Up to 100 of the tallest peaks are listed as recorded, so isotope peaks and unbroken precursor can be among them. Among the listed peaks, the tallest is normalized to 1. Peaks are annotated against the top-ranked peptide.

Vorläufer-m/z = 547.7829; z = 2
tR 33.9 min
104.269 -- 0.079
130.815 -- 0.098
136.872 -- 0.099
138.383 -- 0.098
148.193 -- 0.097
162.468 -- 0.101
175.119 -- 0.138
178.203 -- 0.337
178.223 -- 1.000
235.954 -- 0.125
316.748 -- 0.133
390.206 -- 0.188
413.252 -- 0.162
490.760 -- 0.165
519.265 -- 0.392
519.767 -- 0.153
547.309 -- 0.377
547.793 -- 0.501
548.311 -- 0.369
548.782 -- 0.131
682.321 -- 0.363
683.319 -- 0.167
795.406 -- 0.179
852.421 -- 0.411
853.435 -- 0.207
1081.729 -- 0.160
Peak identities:
| m/z | ion |
|---|---|
| 175.119 | y1 +R |
| 390.206 | y4 +GTG |
| 682.321 | y6 +YE |
| 795.406 | y7 +L |
| 852.421 | y8 +G |
| 413.252 | b3 +K[GG]GL |
| 683.319 | y6 iso1 |
Match: K[GG]GLYEGTGR
Confidence: near certain
Modified residues: a diglycine remnant of ubiquitin on K1
Formula: C46H75N15O16
Explained intensity: 26%
Neutral mass: 1093.551 Da
Order not shown by the fragments: Y4-E5, G6-G8

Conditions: This one is from Homo sapiens. The proteins had been digested by trypsin. Spectra from Orbitrap Fusion Lumos, fragmentation method HCD.